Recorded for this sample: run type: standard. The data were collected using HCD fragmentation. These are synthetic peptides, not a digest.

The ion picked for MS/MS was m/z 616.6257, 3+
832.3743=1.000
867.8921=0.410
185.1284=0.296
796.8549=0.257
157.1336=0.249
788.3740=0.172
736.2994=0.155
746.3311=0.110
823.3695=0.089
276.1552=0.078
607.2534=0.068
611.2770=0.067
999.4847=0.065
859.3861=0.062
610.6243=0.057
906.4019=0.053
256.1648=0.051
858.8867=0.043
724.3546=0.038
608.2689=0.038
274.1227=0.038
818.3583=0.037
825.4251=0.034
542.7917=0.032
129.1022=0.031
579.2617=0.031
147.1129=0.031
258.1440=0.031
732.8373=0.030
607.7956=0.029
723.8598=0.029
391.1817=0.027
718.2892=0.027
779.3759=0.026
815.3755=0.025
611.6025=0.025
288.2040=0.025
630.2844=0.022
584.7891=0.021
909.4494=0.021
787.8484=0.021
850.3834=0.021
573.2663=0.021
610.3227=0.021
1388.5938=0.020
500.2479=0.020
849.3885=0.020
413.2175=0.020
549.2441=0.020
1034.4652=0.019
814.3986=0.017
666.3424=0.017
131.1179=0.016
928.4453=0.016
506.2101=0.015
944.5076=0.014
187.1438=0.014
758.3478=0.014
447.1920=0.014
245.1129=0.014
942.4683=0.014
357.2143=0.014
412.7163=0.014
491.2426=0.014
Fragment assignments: 129.1022 is y1-H2O, 147.1129 is y1, 157.1336 is a2, 185.1284 is b2, 256.1648 is b3, 258.1440 is y2-H2O, 276.1552 is y2, 357.2143 is b4, 391.1817 is y3, 491.2426 is b10-H2O 2+, 500.2479 is b10 2+, 506.2101 is y4, 607.2534 is y5, 610.6243 is p-H2O 3+, 718.2892 is y6-H2O, 736.2994 is y6, 746.3311 is y13 2+, 787.8484 is y14-H2O 2+, 796.8549 is y14 2+, 814.3986 is b8, 823.3695 is y15-H2O 2+, 832.3743 is y15 2+, 849.3885 is y7, 858.8867 is y16-H2O 2+, 859.3861 is y16-NH3 2+, 867.8921 is y16 2+, 906.4019 is y8, 942.4683 is b9, 999.4847 is b10, 1034.4652 is y9
Best hit: LAATGREDQGIETDDEK
Confidence: 99%
Runners-up: none
Formula: C74H122N22O33
Calculated monoisotopic mass: 1846.8545 Da
Explained intensity: 77%
Precursor neutral mass: 1846.855 Da